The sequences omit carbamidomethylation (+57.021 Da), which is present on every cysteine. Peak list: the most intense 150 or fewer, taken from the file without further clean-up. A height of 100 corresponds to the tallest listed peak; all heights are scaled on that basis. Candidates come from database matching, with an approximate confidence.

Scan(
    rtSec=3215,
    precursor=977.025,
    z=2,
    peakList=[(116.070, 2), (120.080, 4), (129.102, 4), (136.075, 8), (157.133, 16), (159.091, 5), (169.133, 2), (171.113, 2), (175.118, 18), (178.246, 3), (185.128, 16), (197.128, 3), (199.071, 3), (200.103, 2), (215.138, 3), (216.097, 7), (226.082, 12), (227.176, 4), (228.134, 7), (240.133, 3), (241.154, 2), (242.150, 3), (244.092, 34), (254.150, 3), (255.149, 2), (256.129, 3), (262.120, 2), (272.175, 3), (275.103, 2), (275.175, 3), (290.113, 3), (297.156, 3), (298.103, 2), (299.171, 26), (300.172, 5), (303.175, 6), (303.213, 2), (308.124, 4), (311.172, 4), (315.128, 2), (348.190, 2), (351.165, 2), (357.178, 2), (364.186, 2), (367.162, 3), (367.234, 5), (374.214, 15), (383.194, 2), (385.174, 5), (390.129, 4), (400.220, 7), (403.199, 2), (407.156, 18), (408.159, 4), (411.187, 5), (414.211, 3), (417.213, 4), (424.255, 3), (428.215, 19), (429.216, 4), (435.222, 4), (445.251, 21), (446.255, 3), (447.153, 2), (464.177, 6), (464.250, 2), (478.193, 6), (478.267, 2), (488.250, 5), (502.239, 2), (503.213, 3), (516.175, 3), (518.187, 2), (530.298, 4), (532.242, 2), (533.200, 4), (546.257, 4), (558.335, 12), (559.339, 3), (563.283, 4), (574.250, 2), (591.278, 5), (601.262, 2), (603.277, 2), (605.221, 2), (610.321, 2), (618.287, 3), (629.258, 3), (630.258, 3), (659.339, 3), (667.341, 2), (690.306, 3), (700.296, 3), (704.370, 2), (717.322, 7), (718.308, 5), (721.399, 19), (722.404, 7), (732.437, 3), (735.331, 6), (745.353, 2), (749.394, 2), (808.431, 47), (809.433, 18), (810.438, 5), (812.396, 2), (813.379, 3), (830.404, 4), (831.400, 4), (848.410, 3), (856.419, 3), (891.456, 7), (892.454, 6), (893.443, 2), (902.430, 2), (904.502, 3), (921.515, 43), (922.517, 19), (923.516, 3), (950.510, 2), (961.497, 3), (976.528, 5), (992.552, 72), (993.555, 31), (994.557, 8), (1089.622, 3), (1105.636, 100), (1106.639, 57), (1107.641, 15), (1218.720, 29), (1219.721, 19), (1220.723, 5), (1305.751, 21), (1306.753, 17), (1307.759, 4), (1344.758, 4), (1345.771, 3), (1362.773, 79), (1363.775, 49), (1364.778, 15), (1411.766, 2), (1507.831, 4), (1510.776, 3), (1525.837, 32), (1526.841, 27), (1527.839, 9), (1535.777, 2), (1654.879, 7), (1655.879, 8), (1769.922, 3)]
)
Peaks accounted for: 175.118 -> y1 +R, 303.175 -> y2 +Q, 374.214 -> y3 +A, 445.251 -> y4 +A, 558.335 -> y5 +I, 721.399 -> y6 +Y, 808.431 -> y7 +S, 921.515 -> y8 +L, 992.552 -> y9 +A, 1105.636 -> y10 +L, 1218.720 -> y11 +I, 1305.751 -> y12 +S, 1362.773 -> y13 +G, 1525.837 -> y14 +Y, 1654.879 -> y15 +E, 185.128 -> b2 +AI, 299.171 -> b3 +N, 428.215 -> b4 +E, 591.278 -> b5 +Y, 735.331 -> b7 +GS, 848.410 -> b8 +I, 961.497 -> b9 +L, 704.370 -> y6-NH3, 1344.758 -> y13-H2O, 1507.831 -> y14-H2O, 411.187 -> b4-NH3, 574.250 -> b5-NH3, 717.322 -> b7-H2O, 718.308 -> b7-NH3, 830.404 -> b8-H2O, 157.133 -> a2, 400.220 -> a4, 563.283 -> a5, 200.103 -> internal AQ, 216.097 -> internal NE-CO, 226.082 -> internal NE-H2O, 227.176 -> internal IL, 228.134 -> internal IN, 244.092 -> internal NE, 290.113 -> internal YGS-H2O, 308.124 -> internal YGS, 348.190 -> internal YIA, 357.178 -> internal INE, 364.186 -> internal LSY, 407.156 -> internal NEY, 435.222 -> internal ALSY, 464.177 -> internal NEYG, 136.075 -> imm. Y, 300.172 -> b3 M+1, 408.159 -> internal NEY M+1, 429.216 -> b4 M+1, 446.255 -> y4 M+1, 559.339 -> y5 M+1, 722.404 -> y6 M+1, 809.433 -> y7 M+1, 810.438 -> y7 M+2, 922.517 -> y8 M+1, 923.516 -> y8 M+2, 993.555 -> y9 M+1, 994.557 -> y9 M+2, 1106.639 -> y10 M+1, 1107.641 -> y10 M+2, 1219.721 -> y11 M+1, 1220.723 -> y11 M+2, 1306.753 -> y12 M+1, 1307.759 -> y12 M+2, 1345.771 -> y13-H2O M+1, 1363.775 -> y13 M+1, 1364.778 -> y13 M+2, 1526.841 -> y14 M+1, 1527.839 -> y14 M+2, 1655.879 -> y15 M+1
Rank 1: AINEYGSILALSYIAAQR (very strong)
Mods: none
Share of listed intensity explained: 83%
Bonds covered: 16 of 17
Observed mass: 1952.035 Da
Residues the ladder does not order: A1-I2

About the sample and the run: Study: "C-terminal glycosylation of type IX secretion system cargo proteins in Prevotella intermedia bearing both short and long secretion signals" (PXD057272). The biological source of the sample is Prevotella intermedia ATCC 25611 = DSM 20706. Experimental condition: strain: ATCC 25611; medium: brain-heart infusion and tryptic soy broth with hemin, vitamin K and cysteine; time: 24 h growth. Digestion: trypsin. Data were collected on Orbitrap Fusion Lumos.